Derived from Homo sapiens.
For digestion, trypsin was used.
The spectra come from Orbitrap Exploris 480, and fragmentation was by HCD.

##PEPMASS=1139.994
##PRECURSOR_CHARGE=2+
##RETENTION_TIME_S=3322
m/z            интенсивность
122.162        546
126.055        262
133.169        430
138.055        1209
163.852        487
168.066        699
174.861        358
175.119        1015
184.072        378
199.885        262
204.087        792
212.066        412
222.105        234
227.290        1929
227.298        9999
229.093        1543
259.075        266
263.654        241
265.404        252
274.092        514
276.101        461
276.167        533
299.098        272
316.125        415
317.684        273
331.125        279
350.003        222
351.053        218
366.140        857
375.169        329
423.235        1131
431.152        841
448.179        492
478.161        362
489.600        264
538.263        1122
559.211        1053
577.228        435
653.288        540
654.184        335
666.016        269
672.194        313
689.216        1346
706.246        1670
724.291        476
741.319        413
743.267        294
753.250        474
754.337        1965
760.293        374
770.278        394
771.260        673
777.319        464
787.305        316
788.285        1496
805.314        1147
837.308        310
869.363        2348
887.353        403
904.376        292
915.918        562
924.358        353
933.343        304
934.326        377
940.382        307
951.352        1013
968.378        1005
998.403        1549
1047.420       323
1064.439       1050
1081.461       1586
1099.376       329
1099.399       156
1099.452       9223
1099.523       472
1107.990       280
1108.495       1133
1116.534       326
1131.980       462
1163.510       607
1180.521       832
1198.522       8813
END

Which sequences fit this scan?
  NNSDQM(ox)VYIVTEDTDDFTR - confident, 99%

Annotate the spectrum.
y1 at 175.119, b2-NH3 at 212.066, b2 at 229.093, int QM(ox) at 276.101, y2 at 276.167, b3-NH3 at 299.098, b3 at 316.125, int SDQ at 331.125, int QM(ox)V at 375.169, y3 at 423.235, b4 at 431.152, int SDQM(ox) at 478.161, y4 at 538.263, b5 at 559.211, y5 at 653.288, b6-NH3 at 689.216, b6 at 706.246, b7-CH4SO at 741.319, y6 at 754.337, a7 at 777.319, b7-H2O at 787.305, b7-NH3 at 788.285, b7 at 805.314, y7 at 869.363, b8-CH4SO at 904.376, y15-H2O++ at 915.918, a8 at 940.382, b8-NH3 at 951.352, b8 at 968.378, y8 at 998.403, b9-NH3 at 1064.439, b9 at 1081.461, y9 at 1099.452, p-CH4SO++ at 1107.990, b10-CH4SO at 1116.534, b10-NH3 at 1163.510, b10 at 1180.521, y10 at 1198.522

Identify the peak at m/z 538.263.
mz=538.263; ion=y4; description=the last 4 residues (DFTR), charge 1+

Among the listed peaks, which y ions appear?
y1, y2, y3, y4, y5, y6, y7, y8, y9 and y10.